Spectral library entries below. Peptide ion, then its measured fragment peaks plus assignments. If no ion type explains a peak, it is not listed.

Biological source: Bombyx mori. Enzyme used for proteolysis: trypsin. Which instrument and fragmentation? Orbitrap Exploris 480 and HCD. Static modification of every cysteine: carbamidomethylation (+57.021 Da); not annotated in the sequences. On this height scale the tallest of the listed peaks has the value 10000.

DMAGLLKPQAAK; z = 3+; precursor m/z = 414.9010
* 130.09 2905 y1-NH3
* 147.11 4750 y1
* 218.15 971 y2
* 219.08 10000 a2
* 229.06 540 b2-H2O
* 242.15 2910 int. AGL
* 247.08 2958 b2
* 257.65 447 y5 2+
* 289.19 1050 y3
* 297.16 1357 int. PQA
* 321.70 399 y6 2+
* 355.24 622 int. AGLL
* 368.19 1279 int. PQAA
* 378.24 704 y7 2+
* 400.22 371 y4-NH3
* 417.25 376 y4
* 434.78 599 y8 2+
* 463.30 1757 y9 2+
* 498.81 1873 y10 2+
* 514.30 7318 y5
* 642.39 2908 y6
* 755.48 1813 y7
Certainty: confident

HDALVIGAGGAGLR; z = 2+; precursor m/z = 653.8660
* 175.12 2632 y1
* 242.15 656 int. IGA
* 243.11 696 int. GAGG
* 253.09 9159 b2
* 300.16 773 int. DAL
* 306.12 3224 b3-H2O
* 324.13 5083 b3
* 409.22 1960 a4
* 437.22 5015 b4
* 508.29 1369 a5
* 530.31 1236 y6
* 536.28 3715 b5
* 601.34 1243 y7
* 649.37 752 b6
* 658.36 7179 y8
* 771.45 10000 y9
* 870.52 6997 y10
* 983.61 3728 y11
* 1054.64 7814 y12
* 1169.67 5768 y13
Certainty: confident

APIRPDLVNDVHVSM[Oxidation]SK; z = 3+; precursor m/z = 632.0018
* 169.10 1772 b2
* 234.15 1465 y2
* 320.68 1975 y6-CH4SO 2+
* 352.67 4846 y6 2+
* 402.21 2119 y7 2+
* 404.21 1713 y4-CH4SO
* 468.21 3766 y4
* 503.29 2481 y5-CH4SO
* 546.30 1551 b10 2+
* 567.28 4146 y5
* 610.67 1440 parent-CH4SO 3+
* 640.35 2974 y6-CH4SO
* 650.36 5096 b6
* 664.36 1919 b12 2+
* 704.34 3578 y6
* 763.45 5298 b7
* 862.52 2514 b8
* 863.46 2292 y15 2+
* 968.49 1232 y9-CH4SO
* 1032.48 1358 y9
* 1091.59 10000 b10
* 1190.66 3645 b11
Certainty: confident

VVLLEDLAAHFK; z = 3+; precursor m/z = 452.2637
* 147.11 1034 y1
* 171.15 10000 a2
* 185.13 195 int. LA
* 185.17 1799 int. VL-CO
* 199.14 3845 b2
* 199.18 6802 int. LL-CO
* 201.12 344 int. DL-CO
* 209.10 630 int. AH
* 213.16 1411 int. VL
* 215.14 1595 int. LE-CO
* 227.07 226 int. ED-H2O
* 227.18 2979 int. LL
* 229.12 302 int. DL
* 243.13 1118 int. LE
* 245.08 439 int. ED
* 251.64 155 y4 2+
* 257.14 357 int. HF-CO
* 280.14 713 int. AAH
* 285.14 925 int. HF
* 287.16 232 y5 2+
* 294.18 1428 y2
* 300.15 232 int. DLA
* 312.23 853 b3
* 326.24 161 int. VLL
* 343.70 317 y6 2+
* 356.17 364 int. AHF
* 358.16 1060 int. LED
* 393.23 232 int. LAAH
* 413.23 157 y3-H2O
* 427.21 314 int. AAHF
* 431.24 2389 y3
* 456.73 604 y8-H2O 2+
* 465.74 160 y8 2+
* 471.25 681 int. LLED
* 502.28 1857 y4
* 522.28 569 y9 2+
* 573.32 2703 y5
* 686.40 1611 y6
* 801.43 3018 y7
* 912.47 813 y8-H2O
* 930.47 5044 y8
* 1043.56 1792 y9
Certainty: confident